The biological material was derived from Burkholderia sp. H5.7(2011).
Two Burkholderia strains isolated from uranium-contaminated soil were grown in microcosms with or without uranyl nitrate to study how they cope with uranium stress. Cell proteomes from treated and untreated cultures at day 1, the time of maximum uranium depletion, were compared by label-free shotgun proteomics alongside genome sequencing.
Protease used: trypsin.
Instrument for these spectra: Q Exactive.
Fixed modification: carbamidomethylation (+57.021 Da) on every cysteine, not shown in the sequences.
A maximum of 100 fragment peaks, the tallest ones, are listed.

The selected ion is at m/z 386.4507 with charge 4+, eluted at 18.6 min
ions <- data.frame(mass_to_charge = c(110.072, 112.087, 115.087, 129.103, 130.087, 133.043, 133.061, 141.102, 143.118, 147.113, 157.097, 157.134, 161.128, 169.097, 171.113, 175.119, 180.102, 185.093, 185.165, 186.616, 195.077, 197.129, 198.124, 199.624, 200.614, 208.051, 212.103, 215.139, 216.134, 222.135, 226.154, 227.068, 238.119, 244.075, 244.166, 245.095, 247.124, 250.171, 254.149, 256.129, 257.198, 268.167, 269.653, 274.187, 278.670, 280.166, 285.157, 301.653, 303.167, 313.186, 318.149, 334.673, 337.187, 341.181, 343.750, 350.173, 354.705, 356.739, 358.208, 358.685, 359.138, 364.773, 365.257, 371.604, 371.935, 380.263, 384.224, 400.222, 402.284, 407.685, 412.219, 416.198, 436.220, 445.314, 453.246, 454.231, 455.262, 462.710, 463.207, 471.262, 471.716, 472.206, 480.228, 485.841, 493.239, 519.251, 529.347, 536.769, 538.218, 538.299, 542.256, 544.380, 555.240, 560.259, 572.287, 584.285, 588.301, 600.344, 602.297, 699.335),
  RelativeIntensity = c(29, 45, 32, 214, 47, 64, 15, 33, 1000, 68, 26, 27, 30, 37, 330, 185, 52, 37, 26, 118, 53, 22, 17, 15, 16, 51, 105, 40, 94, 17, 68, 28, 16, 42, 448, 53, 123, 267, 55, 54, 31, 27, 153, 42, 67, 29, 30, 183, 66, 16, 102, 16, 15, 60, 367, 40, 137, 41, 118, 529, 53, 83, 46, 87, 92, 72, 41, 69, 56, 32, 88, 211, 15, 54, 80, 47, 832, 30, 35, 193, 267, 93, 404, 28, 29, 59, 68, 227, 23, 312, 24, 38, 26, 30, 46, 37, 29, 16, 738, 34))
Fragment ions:
y1 175.12
y4++ 278.67
y5++ 358.69
y6++ 416.20
y7++ 480.23
y8++ 536.77
y9++ 572.29
b2 216.13
b3 303.17
b4 400.22
b4++ 200.61
b5 471.26
y5-NH3 699.34
y5-NH3++ 350.17
y6-NH3++ 407.69
y7-NH3++ 471.72
b2-H2O 198.12
b3-H2O 285.16
b5-H2O 453.25
b5-NH3 454.23
int. SPA-H2O 238.12
int. SPA 256.13
int. KSP 313.19
int. KSPA 384.22
R-NH3 immonium 112.09
C(cam) immonium 133.04
Assignment: SKSPALQDCPQRR (99%)
Mods: only the fixed ones
Elemental formula: C62H107N23O21S
Share of listed intensity explained: 27%
Bond coverage: 9 of 12
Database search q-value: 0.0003
Precursor neutral mass: 1541.774 Da
Stretches of unproven order: S1-K2, P10-R12